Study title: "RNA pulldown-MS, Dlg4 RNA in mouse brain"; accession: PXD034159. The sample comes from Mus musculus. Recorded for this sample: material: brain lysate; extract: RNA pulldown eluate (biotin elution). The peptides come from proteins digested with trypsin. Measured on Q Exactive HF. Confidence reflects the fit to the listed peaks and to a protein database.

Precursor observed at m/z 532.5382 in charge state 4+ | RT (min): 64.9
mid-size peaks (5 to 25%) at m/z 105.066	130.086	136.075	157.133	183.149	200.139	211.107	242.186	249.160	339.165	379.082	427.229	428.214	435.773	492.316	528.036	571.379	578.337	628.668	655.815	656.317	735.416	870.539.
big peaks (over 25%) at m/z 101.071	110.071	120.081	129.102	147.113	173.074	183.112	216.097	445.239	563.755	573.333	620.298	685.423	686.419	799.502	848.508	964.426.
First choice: QVQFHQGFGDLAILKPSNK (0.90)
Modified residues: none
Molecular formula: C97H151N27O27
Theoretical neutral mass: 2126.1273 Da
Intensity explained: 64%
Protein's organism: Mus musculus
Observed mass: 2126.124 Da
Residues whose order the peaks leave open: Q1-F8, G9-D10, P16-N18
Peak annotations: 101.071 a1 | 110.071 imm. H | 120.081 imm. F | 129.102 y1-H2O | 130.086 y1-NH3 | 147.113 y1 | 200.139 a2 | 211.107 b2-NH3 | 242.186 LK internal | 339.165 b3-NH3 | 427.229 y4-H2O | 428.214 y4-NH3 | 435.773 y8++ | 445.239 y4 | 492.316 y9++ | 528.036 precursor-H2O++++ | 563.755 b10-H2O++ | 573.333 y5 | 578.337 y11++ | 620.298 b11-H2O++ | 655.815 b12-H2O++ | 686.419 y6 | 799.502 y7 | 870.539 y8